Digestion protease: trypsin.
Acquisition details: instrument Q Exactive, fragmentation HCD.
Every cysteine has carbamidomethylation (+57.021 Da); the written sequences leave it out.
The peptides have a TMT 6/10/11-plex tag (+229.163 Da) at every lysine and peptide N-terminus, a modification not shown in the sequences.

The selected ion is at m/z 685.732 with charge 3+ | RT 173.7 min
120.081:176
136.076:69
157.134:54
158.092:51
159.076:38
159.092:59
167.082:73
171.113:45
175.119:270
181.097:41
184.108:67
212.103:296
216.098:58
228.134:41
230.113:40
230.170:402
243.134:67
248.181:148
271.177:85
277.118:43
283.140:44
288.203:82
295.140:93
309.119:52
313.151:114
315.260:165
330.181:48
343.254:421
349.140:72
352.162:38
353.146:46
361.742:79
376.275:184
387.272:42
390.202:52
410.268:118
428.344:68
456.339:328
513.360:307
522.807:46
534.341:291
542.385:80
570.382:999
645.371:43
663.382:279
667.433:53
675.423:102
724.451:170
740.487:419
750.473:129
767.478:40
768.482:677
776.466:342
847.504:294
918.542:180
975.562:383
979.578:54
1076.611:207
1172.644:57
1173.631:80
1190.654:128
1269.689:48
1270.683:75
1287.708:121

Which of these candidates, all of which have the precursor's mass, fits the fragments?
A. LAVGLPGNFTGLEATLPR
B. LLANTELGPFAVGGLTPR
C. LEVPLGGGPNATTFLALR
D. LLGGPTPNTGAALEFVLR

Answer: D (LLGGPTPNTGAALEFVLR).

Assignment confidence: 0.99
Assignments: 120.081 is imm(F), 158.092 is y1-NH3, 159.076 is internal-TG, 171.113 is internal-LG, 175.119 is y1, 184.108 is internal-PN-CO, 212.103 is internal-PN, 216.098 is internal-NT, 228.134 is internal-LGG, 230.113 is internal-TGA, 230.170 is intact tag, 243.134 is internal-LE, 271.177 is y2-NH3, 277.118 is internal-EF, 288.203 is y2, 295.140 is internal-TPN-H2O, 313.151 is internal-TPN, 315.260 is a1, 343.254 is b1, 387.272 is y3, 390.202 is internal-LEF, 428.344 is a2, 456.339 is b2, 513.360 is b3, 534.341 is y4, 542.385 is a4, 570.382 is b4, 645.371 is y5-H2O, 663.382 is y5, 667.433 is b5, 740.487 is a6, 750.473 is b6-H2O, 768.482 is b6, 776.466 is y6, 847.504 is y7, 918.542 is y8, 975.562 is y9, 979.578 is b8, 1076.611 is y10, 1172.644 is y11-H2O, 1173.631 is y11-NH3, 1190.654 is y11, 1269.689 is y12-H2O, 1270.683 is y12-NH3, 1287.708 is y12